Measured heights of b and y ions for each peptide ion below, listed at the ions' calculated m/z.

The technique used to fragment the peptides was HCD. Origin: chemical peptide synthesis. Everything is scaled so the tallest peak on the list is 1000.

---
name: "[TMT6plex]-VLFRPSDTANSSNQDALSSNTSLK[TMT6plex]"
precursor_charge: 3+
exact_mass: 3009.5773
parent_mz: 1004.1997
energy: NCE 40
peak_list:
  - [329.239, 490, "b1+"]
  - [373.250, 50, "b4++"]
  - [376.276, 1000, "y1+"]
  - [421.776, 10, "b5++"]
  - [442.323, 380, "b2+"]
  - [465.292, 20, "b6++"]
  - [489.360, 390, "y2+"]
  - [522.806, 490, "b7++"]
  - [573.329, 70, "b8++"]
  - [576.392, 550, "y3+"]
  - [589.391, 260, "b3+"]
  - [608.848, 50, "b9++"]
  - [665.869, 200, "b10++"]
  - [677.440, 320, "y4+"]
  - [709.385, 130, "b11++"]
  - [745.492, 170, "b4+"]
  - [752.901, 110, "b12++"]
  - [791.482, 190, "y5+"]
  - [809.923, 200, "b13++"]
  - [873.952, 120, "b14++"]
  - [878.514, 310, "y6+"]
  - [931.466, 670, "b15++"]
  - [965.547, 480, "y7+"]
  - [966.984, 120, "b16++"]
  - [1023.526, 30, "b17++"]
  - [1044.604, 460, "b7+"]
  - [1078.631, 160, "y8+"]
  - [1145.652, 60, "b8+"]
  - [1149.668, 100, "y9+"]
  - [1216.689, 70, "b9+"]
  - [1264.695, 70, "y10+"]
  - [1330.732, 100, "b10+"]
  - [1417.764, 40, "b11+"]
  - [1504.796, 40, "b12+"]
  - [1618.839, 80, "b13+"]
  - [1861.924, 100, "b15+"]

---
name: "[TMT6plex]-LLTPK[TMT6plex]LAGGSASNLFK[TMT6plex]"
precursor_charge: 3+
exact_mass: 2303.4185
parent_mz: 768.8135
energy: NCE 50
peak_list:
  - [343.254, 1000, "b1+"]
  - [376.276, 330, "y1+"]
  - [456.338, 540, "b2+"]
  - [506.352, 70, "b5++"]
  - [523.344, 210, "y2+"]
  - [557.386, 320, "b3+"]
  - [562.894, 30, "b6++"]
  - [598.413, 20, "b7++"]
  - [626.923, 20, "b8++"]
  - [636.428, 80, "y3+"]
  - [655.434, 30, "b9++"]
  - [698.950, 30, "b10++"]
  - [734.469, 10, "b11++"]
  - [750.471, 30, "y4+"]
  - [837.503, 30, "y5+"]
  - [908.540, 10, "y6+"]
  - [995.572, 10, "y7+"]
  - [1011.697, 20, "b5+"]
  - [1109.615, 20, "y9+"]
  - [1180.652, 20, "y10+"]

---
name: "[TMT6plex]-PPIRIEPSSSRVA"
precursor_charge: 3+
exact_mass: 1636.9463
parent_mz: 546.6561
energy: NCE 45
peak_list:
  - [189.123, 110, "y2+"]
  - [327.223, 250, "b1+"]
  - [347.234, 320, "b4++"]
  - [352.190, 40, "y7++"]
  - [424.276, 40, "b2+"]
  - [432.257, 90, "y4+"]
  - [468.297, 460, "b6++"]
  - [516.824, 50, "b7++"]
  - [519.289, 120, "y5+"]
  - [537.360, 300, "b3+"]
  - [560.340, 110, "b8++"]
  - [603.856, 110, "b9++"]
  - [606.321, 190, "y6+"]
  - [647.372, 160, "b10++"]
  - [656.373, 390, "y12++"]
  - [703.373, 1000, "y7+"]
  - [832.416, 160, "y8+"]
  - [945.500, 190, "y9+"]

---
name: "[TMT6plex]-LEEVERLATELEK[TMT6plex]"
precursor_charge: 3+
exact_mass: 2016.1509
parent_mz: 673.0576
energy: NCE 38
peak_list:
  - [309.705, 30, "y3++"]
  - [343.254, 1000, "b1+"]
  - [376.276, 660, "y1+"]
  - [424.750, 20, "y5++"]
  - [460.269, 20, "y6++"]
  - [472.297, 280, "b2+"]
  - [493.279, 490, "b6++"]
  - [505.318, 460, "y2+"]
  - [549.821, 50, "b7++"]
  - [585.340, 90, "b8++"]
  - [594.861, 450, "y8++"]
  - [601.339, 490, "b3+"]
  - [618.402, 590, "y3+"]
  - [635.864, 50, "b9++"]
  - [659.382, 110, "y9++"]
  - [700.408, 710, "b4+"]
  - [708.917, 280, "y10++"]
  - [747.445, 240, "y4+"]
  - [756.927, 90, "b11++"]
  - [773.438, 250, "y11++"]
  - [821.448, 230, "b12++"]
  - [829.450, 260, "b5+"]
  - [837.959, 300, "y12++"]
  - [848.493, 300, "y5+"]
  - [919.530, 190, "y6+"]
  - [985.552, 20, "b6+"]
  - [1032.614, 170, "y7+"]
  - [1399.763, 20, "b10+"]

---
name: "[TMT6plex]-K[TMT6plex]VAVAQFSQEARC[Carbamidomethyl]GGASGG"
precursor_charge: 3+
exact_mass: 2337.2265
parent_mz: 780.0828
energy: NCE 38
peak_list:
  - [133.061, 80, "y2+"]
  - [220.093, 80, "y3+"]
  - [294.218, 140, "b1++"]
  - [343.752, 280, "b2++"]
  - [379.270, 1000, "b3++"]
  - [405.173, 10, "y6+"]
  - [428.805, 620, "b4++"]
  - [464.323, 620, "b5++"]
  - [528.352, 770, "b6++"]
  - [565.203, 20, "y7+"]
  - [587.428, 140, "b1+"]
  - [601.887, 170, "b7++"]
  - [645.403, 90, "b8++"]
  - [686.497, 60, "b2+"]
  - [709.432, 50, "b9++"]
  - [721.305, 50, "y8+"]
  - [757.534, 150, "b3+"]
  - [773.953, 60, "b10++"]
  - [792.342, 280, "y9+"]
  - [809.472, 20, "b11++"]
  - [856.602, 140, "b4+"]
  - [921.384, 110, "y10+"]
  - [927.639, 130, "b5+"]
  - [1024.559, 50, "b15++"]
  - [1049.443, 80, "y11+"]
  - [1055.698, 60, "b6+"]
  - [1060.078, 10, "b16++"]
  - [1136.475, 280, "y12+"]
  - [1202.766, 20, "b7+"]
  - [1283.543, 190, "y13+"]
  - [1411.602, 80, "y14+"]
  - [1482.639, 100, "y15+"]
  - [1581.707, 20, "y16+"]
  - [1652.745, 20, "y17+"]

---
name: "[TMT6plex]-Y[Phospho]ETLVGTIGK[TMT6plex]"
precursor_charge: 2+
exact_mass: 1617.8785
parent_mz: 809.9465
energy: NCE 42
peak_list:
  - [376.276, 510, "y1+"]
  - [433.297, 1000, "y2+"]
  - [473.200, 560, "b1+"]
  - [546.381, 330, "y3+"]
  - [602.242, 540, "b2+"]
  - [647.429, 200, "y4+"]
  - [703.290, 580, "b3+"]
  - [704.450, 800, "y5+"]
  - [803.519, 320, "y6+"]
  - [816.374, 520, "b4+"]
  - [915.443, 330, "b5+"]
  - [972.464, 120, "b6+"]
  - [1017.651, 70, "y8+"]
  - [1073.512, 20, "b7+"]
  - [1146.693, 50, "y9+"]
  - [1243.617, 10, "b9+"]

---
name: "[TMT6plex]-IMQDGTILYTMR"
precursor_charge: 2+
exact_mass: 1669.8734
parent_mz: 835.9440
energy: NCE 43
peak_list:
  - [175.119, 870, "y1+"]
  - [306.159, 200, "y2+"]
  - [343.254, 890, "b1+"]
  - [407.207, 140, "y3+"]
  - [474.295, 420, "b2+"]
  - [570.270, 200, "y4+"]
  - [602.353, 220, "b3+"]
  - [683.354, 130, "y5+"]
  - [717.380, 440, "b4+"]
  - [774.402, 220, "b5+"]
  - [796.439, 50, "y6+"]
  - [875.449, 900, "b6+"]
  - [897.486, 50, "y7+"]
  - [954.508, 1000, "y8+"]
  - [988.534, 360, "b7+"]
  - [1069.535, 120, "y9+"]
  - [1101.618, 120, "b8+"]
  - [1197.593, 100, "y10+"]
  - [1264.681, 50, "b9+"]
  - [1328.634, 180, "y11+"]
  - [1496.769, 50, "b11+"]

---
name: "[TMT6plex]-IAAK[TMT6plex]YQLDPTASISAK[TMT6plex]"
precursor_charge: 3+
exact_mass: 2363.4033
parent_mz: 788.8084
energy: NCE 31
peak_list:
  - [343.254, 40, "b1+"]
  - [376.276, 50, "y1+"]
  - [414.291, 20, "b2+"]
  - [421.797, 30, "b4++"]
  - [447.313, 40, "y2+"]
  - [485.328, 10, "b3+"]
  - [502.303, 20, "y8++"]
  - [503.328, 30, "b5++"]
  - [534.345, 120, "y3+"]
  - [567.358, 110, "b6++"]
  - [623.900, 80, "b7++"]
  - [647.429, 30, "y4+"]
  - [681.413, 1000, "b8++"]
  - [729.940, 10, "b9++"]
  - [734.461, 60, "y5+"]
  - [780.464, 40, "b10++"]
  - [805.498, 40, "y6+"]
  - [815.982, 30, "b11++"]
  - [859.498, 30, "b12++"]
  - [906.546, 10, "y7+"]
  - [916.040, 10, "b13++"]
  - [959.556, 10, "b14++"]
  - [1003.599, 230, "y8+"]
  - [1011.585, 20, "y15++"]
  - [1118.625, 20, "y9+"]
  - [1361.819, 10, "b8+"]

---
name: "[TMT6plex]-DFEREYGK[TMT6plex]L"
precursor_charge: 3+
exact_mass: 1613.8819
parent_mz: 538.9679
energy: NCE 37
peak_list:
  - [132.102, 60, "y1+"]
  - [345.197, 530, "b1+"]
  - [355.226, 40, "y4++"]
  - [389.208, 450, "b4++"]
  - [453.730, 250, "b5++"]
  - [489.360, 230, "y2+"]
  - [492.266, 370, "b2+"]
  - [497.798, 360, "y6++"]
  - [535.261, 50, "b6++"]
  - [546.381, 1000, "y3+"]
  - [562.319, 50, "y7++"]
  - [563.772, 40, "b7++"]
  - [621.308, 490, "b3+"]
  - [635.853, 750, "y8++"]
  - [709.445, 500, "y4+"]
  - [777.409, 20, "b4+"]
  - [838.487, 230, "y5+"]
  - [906.452, 30, "b5+"]
  - [1126.537, 30, "b7+"]

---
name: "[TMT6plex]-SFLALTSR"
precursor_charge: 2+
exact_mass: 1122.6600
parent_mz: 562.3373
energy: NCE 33
peak_list:
  - [175.119, 1000, "y1+"]
  - [262.151, 130, "y2+"]
  - [317.202, 410, "b1+"]
  - [363.199, 100, "y3+"]
  - [464.271, 280, "b2+"]
  - [476.283, 100, "y4+"]
  - [547.320, 470, "y5+"]
  - [577.355, 440, "b3+"]
  - [648.392, 940, "b4+"]
  - [660.404, 170, "y6+"]
  - [761.476, 560, "b5+"]
  - [807.472, 230, "y7+"]
  - [862.524, 260, "b6+"]
  - [949.556, 110, "b7+"]

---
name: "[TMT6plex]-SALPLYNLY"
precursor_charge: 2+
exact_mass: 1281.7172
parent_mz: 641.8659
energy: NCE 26
peak_list:
  - [182.081, 40, "y1+"]
  - [295.165, 100, "y2+"]
  - [388.239, 20, "b2+"]
  - [409.208, 20, "y3+"]
  - [501.323, 390, "b3+"]
  - [572.271, 10, "y4+"]
  - [598.376, 20, "b4+"]
  - [711.460, 1000, "b5+"]
  - [782.408, 30, "y6+"]
  - [874.524, 370, "b6+"]
  - [988.567, 650, "b7+"]
  - [1101.651, 20, "b8+"]

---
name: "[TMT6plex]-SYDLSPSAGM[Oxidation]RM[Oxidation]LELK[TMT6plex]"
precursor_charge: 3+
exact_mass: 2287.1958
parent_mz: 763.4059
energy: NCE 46
peak_list:
  - [317.202, 270, "b1+"]
  - [376.276, 330, "y1+"]
  - [480.266, 110, "b2+"]
  - [489.360, 260, "y2+"]
  - [595.292, 1000, "b3+"]
  - [618.402, 150, "y3+"]
  - [708.377, 260, "b4+"]
  - [731.486, 90, "y4+"]
  - [795.409, 340, "b5+"]
  - [892.461, 10, "b6+"]
  - [979.493, 40, "b7+"]
  - [1050.531, 30, "b8+"]
  - [1107.552, 30, "b9+"]

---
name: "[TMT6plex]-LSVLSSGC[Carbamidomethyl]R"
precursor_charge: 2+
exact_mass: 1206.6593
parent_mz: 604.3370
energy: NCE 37
peak_list:
  - [175.119, 530, "y1+"]
  - [335.150, 40, "y2+"]
  - [343.254, 540, "b1+"]
  - [392.171, 80, "y3+"]
  - [430.286, 460, "b2+"]
  - [479.203, 110, "y4+"]
  - [529.355, 680, "b3+"]
  - [566.235, 230, "y5+"]
  - [642.439, 590, "b4+"]
  - [679.319, 310, "y6+"]
  - [729.471, 390, "b5+"]
  - [778.388, 220, "y7+"]
  - [816.503, 170, "b6+"]
  - [865.420, 1000, "y8+"]
  - [873.524, 250, "b7+"]
  - [1033.555, 240, "b8+"]

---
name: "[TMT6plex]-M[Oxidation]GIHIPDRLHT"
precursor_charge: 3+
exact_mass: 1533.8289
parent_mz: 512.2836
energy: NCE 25
peak_list:
  - [120.066, 10, "y1+"]
  - [257.124, 10, "y2+"]
  - [342.689, 970, "b4++"]
  - [369.698, 120, "y6++"]
  - [399.231, 390, "b5++"]
  - [426.240, 60, "y7++"]
  - [494.770, 20, "y8++"]
  - [526.310, 20, "y4+"]
  - [547.311, 80, "b3+"]
  - [583.321, 10, "b8++"]
  - [639.863, 20, "b9++"]
  - [641.337, 10, "y5+"]
  - [684.370, 210, "b4+"]
  - [708.393, 30, "b10++"]
  - [738.389, 1000, "y6+"]
  - [797.454, 40, "b5+"]
  - [851.473, 70, "y7+"]